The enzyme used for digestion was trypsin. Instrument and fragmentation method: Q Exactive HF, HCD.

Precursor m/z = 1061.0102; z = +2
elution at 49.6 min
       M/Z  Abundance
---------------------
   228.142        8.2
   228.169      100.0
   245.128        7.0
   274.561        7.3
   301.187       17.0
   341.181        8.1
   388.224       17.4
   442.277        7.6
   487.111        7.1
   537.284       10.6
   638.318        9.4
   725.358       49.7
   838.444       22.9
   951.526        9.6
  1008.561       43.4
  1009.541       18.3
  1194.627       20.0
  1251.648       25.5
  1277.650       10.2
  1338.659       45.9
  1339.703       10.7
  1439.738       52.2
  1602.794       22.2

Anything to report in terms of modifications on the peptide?
Yes: carbamidomethylation on C5.

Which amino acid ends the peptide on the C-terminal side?
Residue: arginine (R).

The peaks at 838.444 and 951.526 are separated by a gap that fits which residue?
The residue matching the gap of 113.082 is leucine or isoleucine (L/I), residue mass 113.084.

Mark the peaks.
537.284: y4, 638.318: y5 +T, 725.358: y6 +S, 838.444: y7 +I, 951.526: y8 +L, 1194.627: y10 +WG, 1251.648: y11 +G, 1439.738: y13 +TS, 1602.794: y14 +Y, 341.181: b4-H2O

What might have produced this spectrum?
  LGSTC[+57.0215]YTSGWGLISTFTNR 99%

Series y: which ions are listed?
y4, y5, y6, y7, y8, y10, y11, y13 and y14.